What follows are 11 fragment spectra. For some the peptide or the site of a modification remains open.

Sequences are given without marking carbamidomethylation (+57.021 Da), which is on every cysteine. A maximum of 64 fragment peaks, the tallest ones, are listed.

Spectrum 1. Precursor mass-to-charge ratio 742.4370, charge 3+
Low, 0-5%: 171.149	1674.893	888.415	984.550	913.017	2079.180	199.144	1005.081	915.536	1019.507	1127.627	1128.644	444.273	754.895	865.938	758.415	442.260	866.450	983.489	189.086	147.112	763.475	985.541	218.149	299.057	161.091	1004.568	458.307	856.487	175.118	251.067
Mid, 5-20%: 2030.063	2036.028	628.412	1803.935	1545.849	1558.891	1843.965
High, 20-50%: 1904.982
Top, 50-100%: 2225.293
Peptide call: IRIDSLSAQLSQLQK[+14.0157]QLAAK (very low)
Measured neutral mass: 2224.289 Da
Annotated peaks: 147.112 [y1+]; 218.149 [y2+]; 856.487 [b8+]; 984.550 [b9+]; 1004.568 [b18++]; 2079.180 [b19+]; 913.017 [y17-H2O++]; 2225.293 [parent+]

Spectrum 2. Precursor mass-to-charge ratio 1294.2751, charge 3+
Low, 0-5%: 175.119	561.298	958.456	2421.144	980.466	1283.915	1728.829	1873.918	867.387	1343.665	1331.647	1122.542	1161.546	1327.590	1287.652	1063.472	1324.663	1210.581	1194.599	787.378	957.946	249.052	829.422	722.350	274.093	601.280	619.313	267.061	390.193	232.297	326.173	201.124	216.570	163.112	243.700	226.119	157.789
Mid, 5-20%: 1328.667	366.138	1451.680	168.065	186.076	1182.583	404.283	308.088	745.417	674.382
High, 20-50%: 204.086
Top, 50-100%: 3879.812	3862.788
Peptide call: EIGEATEHLTQLEADLTDVQDEN[+0.9840]FNANHALSGLER (very low) / EIGEATEHLTQLEADLTDVQDENFNAN[+0.9840]HALSGLER (very low) / EIGEATEHLTQLEADLTDVQDENFN[+0.9840]ANHALSGLER (very low)
The site of the modification is ambiguous.
Measured neutral mass: 3879.803 Da
Annotated peaks, taking the likeliest candidate: 175.119 [y1+]; 561.298 [y5+]; 674.382 [y6+]; 745.417 [y7+]; 1328.667 [y12+]; 722.350 [y13++]; 957.946 [y17++]; 601.280 [b6+]; 867.387 [b8+]; 980.466 [b9+]; 958.456 [y17++ iso1]

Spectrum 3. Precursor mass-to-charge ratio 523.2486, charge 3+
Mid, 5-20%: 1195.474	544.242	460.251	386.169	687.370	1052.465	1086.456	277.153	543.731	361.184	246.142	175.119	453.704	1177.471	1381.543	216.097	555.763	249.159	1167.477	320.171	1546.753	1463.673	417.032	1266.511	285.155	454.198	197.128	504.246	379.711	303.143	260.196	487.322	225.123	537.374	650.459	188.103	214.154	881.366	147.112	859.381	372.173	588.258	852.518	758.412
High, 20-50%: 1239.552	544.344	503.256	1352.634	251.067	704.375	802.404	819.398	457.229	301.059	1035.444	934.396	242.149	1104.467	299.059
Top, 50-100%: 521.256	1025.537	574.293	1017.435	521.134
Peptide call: NTIEETGNLAEQAR, carrying a sodium ion in place of a proton (+21.982 Da) at an undetermined site (fairly high)
Measured neutral mass: 1566.724 Da
Annotated peaks: 175.119 [y1+]; 503.256 [y4+]; 574.293 [y5+]; 687.370 [y6+]; 555.763 [y10++]; 1239.552 [y11+]; 1352.634 [y12+]; 216.097 [b2+]; 881.366 [b8+]; 188.103 [a2+]; 285.155 [GNL internal]

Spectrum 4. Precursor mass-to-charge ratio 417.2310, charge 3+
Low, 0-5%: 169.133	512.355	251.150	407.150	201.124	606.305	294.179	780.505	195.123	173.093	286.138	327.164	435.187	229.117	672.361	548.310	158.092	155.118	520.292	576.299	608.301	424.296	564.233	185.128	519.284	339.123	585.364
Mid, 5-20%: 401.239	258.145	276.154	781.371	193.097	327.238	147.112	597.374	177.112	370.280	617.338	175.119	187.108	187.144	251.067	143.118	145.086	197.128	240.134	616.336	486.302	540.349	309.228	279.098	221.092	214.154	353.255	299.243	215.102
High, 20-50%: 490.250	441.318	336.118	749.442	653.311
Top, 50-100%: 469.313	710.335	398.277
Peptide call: K[+14.0157]ALAAAGYDVEK (fairly high)
Formula: C56H92N14O18
Calculated mass: 1248.6714 Da
Mass error: -0.2 ppm
Explained intensity: 75%
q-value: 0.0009
Measured neutral mass: 1248.671 Da
Residues the ladder does not order: K1-A2, D9-V10
Annotated peaks: 147.112 [y1+]; 276.154 [y2+]; 490.250 [y4+]; 653.311 [y5+]; 327.164 [y5++]; 710.335 [y6+]; 781.371 [y7+]; 214.154 [b2+]; 327.238 [b3+]; 398.277 [b4+]; 469.313 [b5+]; 540.349 [b6+]; 597.374 [b7+]; 258.145 [y2-H2O+]; 197.128 [b2-NH3+]; 309.228 [b3-H2O+]; 155.118 [b3-H2O++]; 299.243 [a3+]; 370.280 [a4+]; 441.318 [a5+]; 512.355 [a6+]; 185.128 [AL internal]; 187.108 [DV-CO internal]; 193.097 [GY-CO internal]; 201.124 [VE-CO internal]; 215.102 [DV internal]; 221.092 [GY internal]; 229.117 [VE internal]; 279.098 [YD internal]; 336.118 [GYD internal]; 435.187 [GYDV internal]

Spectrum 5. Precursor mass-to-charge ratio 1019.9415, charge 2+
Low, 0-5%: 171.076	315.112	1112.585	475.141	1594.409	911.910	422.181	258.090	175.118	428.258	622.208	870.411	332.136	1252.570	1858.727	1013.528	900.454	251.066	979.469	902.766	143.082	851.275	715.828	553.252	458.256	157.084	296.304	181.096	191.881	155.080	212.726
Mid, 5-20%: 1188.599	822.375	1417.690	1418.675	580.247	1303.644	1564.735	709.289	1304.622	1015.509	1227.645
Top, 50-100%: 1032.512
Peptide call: CGPCFNN[+0.9840]GVPILEGTSCR (high)
Formula: C83H131N25O29S3
Calculated mass: 2037.8707 Da
Mass error: -1.1 ppm
Explained intensity: 63%
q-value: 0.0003
Measured neutral mass: 2037.868 Da
Residues the ladder does not order: C1-P3, N6-N7, G8-V9, P10-I11, G14-T15, S16-C17
Annotated peaks: 175.118 [y1+]; 422.181 [y3+]; 580.247 [y5+]; 709.289 [y6+]; 822.375 [y7+]; 1032.512 [y9+]; 1188.599 [y11+]; 1564.735 [y14+]; 315.112 [b3+]; 475.141 [b4+]; 622.208 [b5+]; 851.275 [b7+]; 155.080 [GP internal]; 258.090 [PC internal]

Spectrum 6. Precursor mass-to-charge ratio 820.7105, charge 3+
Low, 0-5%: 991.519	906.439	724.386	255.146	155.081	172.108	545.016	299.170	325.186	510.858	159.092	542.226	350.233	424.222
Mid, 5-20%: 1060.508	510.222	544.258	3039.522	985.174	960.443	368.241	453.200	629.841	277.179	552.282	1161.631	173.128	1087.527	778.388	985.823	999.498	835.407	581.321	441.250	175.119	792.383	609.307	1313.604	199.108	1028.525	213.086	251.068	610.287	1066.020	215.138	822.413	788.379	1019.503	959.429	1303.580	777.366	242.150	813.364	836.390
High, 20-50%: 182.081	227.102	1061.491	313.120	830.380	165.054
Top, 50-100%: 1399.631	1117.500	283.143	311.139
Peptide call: FYLQGPEPEPGQGTEDRFVMY (high)
Formula: C112H158N26O35S
Calculated mass: 2459.1104 Da
Mass error: -0.3 ppm
Explained intensity: 63%
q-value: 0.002
Measured neutral mass: 2459.110 Da
Residues the ladder does not order: F1-Y2, P6-E7, P8-E9, P10-Q12, G13-T14, D16-V19
Annotated peaks: 182.081 [y1+]; 313.120 [y2+]; 830.380 [y6+]; 959.429 [y7+]; 1117.500 [y9+]; 1399.631 [y12+]; 813.364 [y14++]; 311.139 [b2+]; 424.222 [b3+]; 552.282 [b4+]; 609.307 [b5+]; 835.407 [b7+]; 1061.491 [b9+]; 283.143 [a2+]; 155.081 [GP internal]; 199.108 [PE-CO internal]; 227.102 [PE internal]; 242.150 [LQ internal]; 299.170 [LQG internal]; 453.200 [PEPE internal]

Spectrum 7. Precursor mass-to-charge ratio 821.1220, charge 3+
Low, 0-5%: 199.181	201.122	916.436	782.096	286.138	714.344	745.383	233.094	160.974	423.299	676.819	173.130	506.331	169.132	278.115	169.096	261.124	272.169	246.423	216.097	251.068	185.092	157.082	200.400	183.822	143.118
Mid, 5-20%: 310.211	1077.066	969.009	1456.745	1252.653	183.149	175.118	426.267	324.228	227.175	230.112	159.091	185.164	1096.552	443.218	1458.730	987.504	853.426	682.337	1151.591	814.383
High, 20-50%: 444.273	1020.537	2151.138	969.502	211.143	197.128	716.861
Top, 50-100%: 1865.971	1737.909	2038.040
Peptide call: VPLLTAGAPALGFGVKDEYALTTR with an M+1 precursor (fairly high)
Formula: C113H182N28O33
Calculated mass: 2459.3424 Da
Explained intensity: 68%
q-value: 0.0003
Measured neutral mass: 2460.344 Da (M+1 peak)
Residues the ladder does not order: V1-P2, G7-A8, P9-L11, G12-F13, G14-V15, K16-T23
Annotated peaks: 175.118 [y1+]; 1096.552 [y9+]; 1252.653 [y11+]; 1456.745 [y13+]; 1737.909 [y16+]; 1865.971 [y18+]; 969.009 [y19++]; 2038.040 [y20+]; 2151.138 [y21+]; 197.128 [b2+]; 310.211 [b3+]; 423.299 [b4+]; 272.169 [y5-H2O++]; 506.331 [b5-H2O+]; 169.132 [a2+]; 169.096 [AP internal]; 183.149 [PL-CO internal]; 199.181 [LL-CO internal]; 211.143 [PL internal]; 227.175 [LL internal]; 230.112 [TAG internal]; 324.228 [PLL internal]; 969.502 [y19++ iso1]

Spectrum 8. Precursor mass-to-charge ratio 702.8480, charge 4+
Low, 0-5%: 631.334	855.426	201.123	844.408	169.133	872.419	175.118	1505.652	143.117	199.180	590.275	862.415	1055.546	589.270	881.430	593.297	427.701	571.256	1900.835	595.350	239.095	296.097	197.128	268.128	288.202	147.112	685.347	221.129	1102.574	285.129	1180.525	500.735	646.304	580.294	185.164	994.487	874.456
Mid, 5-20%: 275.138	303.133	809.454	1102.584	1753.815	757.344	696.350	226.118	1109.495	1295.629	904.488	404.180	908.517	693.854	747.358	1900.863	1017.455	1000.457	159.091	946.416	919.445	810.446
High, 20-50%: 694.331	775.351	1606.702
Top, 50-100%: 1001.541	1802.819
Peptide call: unassigned
Measured neutral mass: 2807.363 Da

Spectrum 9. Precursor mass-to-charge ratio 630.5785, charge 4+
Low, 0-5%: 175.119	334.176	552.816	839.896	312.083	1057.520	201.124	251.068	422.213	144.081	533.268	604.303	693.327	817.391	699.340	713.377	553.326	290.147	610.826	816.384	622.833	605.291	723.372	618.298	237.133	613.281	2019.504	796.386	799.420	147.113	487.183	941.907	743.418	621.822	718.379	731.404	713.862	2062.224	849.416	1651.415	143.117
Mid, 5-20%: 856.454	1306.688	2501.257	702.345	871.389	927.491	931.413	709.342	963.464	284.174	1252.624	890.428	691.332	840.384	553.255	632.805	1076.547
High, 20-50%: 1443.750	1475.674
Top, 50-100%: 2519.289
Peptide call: K[+14.0157]GPQGYGFNLHSDKSRPGQYIR (low)
Measured neutral mass: 2518.285 Da
Annotated peaks: 175.119 [y1+]; 552.816 [y9++]; 1306.688 [y11+]; 1443.750 [y12+]; 702.345 [b7+]; 849.416 [b8+]; 963.464 [b9+]; 1076.547 [b10+]; 713.377 [y12-H2O++]; 713.862 [y12-NH3++]; 699.340 [b13-H2O++]; 2519.289 [parent+]

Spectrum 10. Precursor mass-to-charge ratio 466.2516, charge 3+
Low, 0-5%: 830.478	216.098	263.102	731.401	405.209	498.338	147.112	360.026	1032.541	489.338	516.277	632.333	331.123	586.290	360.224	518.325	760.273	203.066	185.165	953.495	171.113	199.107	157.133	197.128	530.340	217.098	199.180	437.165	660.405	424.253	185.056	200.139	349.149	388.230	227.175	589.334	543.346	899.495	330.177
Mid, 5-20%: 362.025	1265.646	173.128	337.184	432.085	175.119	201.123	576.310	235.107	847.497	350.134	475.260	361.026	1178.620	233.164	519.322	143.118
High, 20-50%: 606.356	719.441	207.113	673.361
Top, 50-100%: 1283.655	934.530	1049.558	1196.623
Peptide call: ISFDSQISTTK[+14.0157]R (fairly high)
Formula: C60H101N17O21
Calculated mass: 1395.7358 Da
Mass error: -2.0 ppm
Explained intensity: 76%
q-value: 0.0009
Measured neutral mass: 1395.733 Da
Residues the ladder does not order: T9-K11
Annotated peaks: 175.119 [y1+]; 519.322 [y4+]; 606.356 [y5+]; 719.441 [y6+]; 360.224 [y6++]; 847.497 [y7+]; 424.253 [y7++]; 934.530 [y8+]; 1049.558 [y9+]; 1196.623 [y10+]; 1283.655 [y11+]; 201.123 [b2+]; 589.334 [y5-NH3+]; 830.478 [y7-NH3+]; 516.277 [y9-H2O++]; 1178.620 [y10-H2O+]; 1265.646 [y11-H2O+]; 330.177 [b3-H2O+]; 173.128 [a2+]; 185.056 [DS-H2O internal]; 203.066 [DS internal]; 207.113 [SF-CO internal]; 216.098 [SQ internal]; 217.098 [SF-H2O internal]; 235.107 [SF internal]; 263.102 [FD internal]; 331.123 [DSQ internal]; 350.134 [SFD internal]; 437.165 [SFDS internal]

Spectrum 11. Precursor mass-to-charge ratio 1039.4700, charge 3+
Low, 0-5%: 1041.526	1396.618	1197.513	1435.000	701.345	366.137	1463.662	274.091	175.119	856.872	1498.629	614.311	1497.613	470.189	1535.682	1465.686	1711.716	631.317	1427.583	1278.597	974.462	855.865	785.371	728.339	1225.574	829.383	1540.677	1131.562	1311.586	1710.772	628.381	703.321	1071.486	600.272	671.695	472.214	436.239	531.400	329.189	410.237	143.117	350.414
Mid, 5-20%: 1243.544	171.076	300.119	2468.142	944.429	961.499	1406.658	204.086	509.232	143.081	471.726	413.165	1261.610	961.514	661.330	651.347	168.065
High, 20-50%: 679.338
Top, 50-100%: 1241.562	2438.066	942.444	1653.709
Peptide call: GLPGP[+15.9949]P[+15.9949]GAP[+15.9949]GPQGFQGP[+15.9949]P[+15.9949]GEP[+15.9949]GEP[+15.9949]GASGPMGPR (low)
Measured neutral mass: 3115.388 Da
Annotated peaks: 175.119 [y1+]; 329.189 [y3+]; 614.311 [y6+]; 701.345 [y7+]; 829.383 [y9+]; 942.444 [y10+]; 471.726 [y10++]; 1071.486 [y11+]; 1241.562 [y13+]; 1540.677 [y16+]; 1653.709 [y17+]; 1710.772 [y18+]; 855.865 [y18++]; 2438.066 [y25+]; 1396.618 [y29++]; 679.338 [b8+]; 1131.562 [b13+]; 1278.597 [b14+]; 1406.658 [b15+]; 1463.662 [b16+]; 661.330 [b8-H2O+]; 143.117 [a2+]; 651.347 [a8+]; 143.081 [GP[+15.9949]-CO internal]; 171.076 [GP[+15.9949] internal]; 300.119 [P[+15.9949]GE internal]; 413.165 [P[+15.9949]P[+15.9949]GE internal]; 470.189 [P[+15.9949]GEP[+15.9949]G internal]; 509.232 [PGP[+15.9949]P[+15.9949]GA internal]; 600.272 [P[+15.9949]GPQGF internal]

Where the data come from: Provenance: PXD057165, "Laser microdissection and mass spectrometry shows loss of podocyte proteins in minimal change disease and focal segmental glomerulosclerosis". Taxon: Homo sapiens. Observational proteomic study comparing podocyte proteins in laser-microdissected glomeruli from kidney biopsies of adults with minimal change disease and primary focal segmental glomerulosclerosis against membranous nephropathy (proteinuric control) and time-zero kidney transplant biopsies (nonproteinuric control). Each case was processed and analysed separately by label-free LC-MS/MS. FFPE kidney sections on PEN slides, deparaffinized; glomeruli laser-microdissected; proteins extracted by heating at 98°C in Tris/zwittergent, reduced with TCEP, alkylated with iodoacetamide, digested with trypsin/LysC; label-free LC-MS/MS on Q Exactive. The protein sample was treated with trypsin for digestion. Mass spectrometer used: Q Exactive.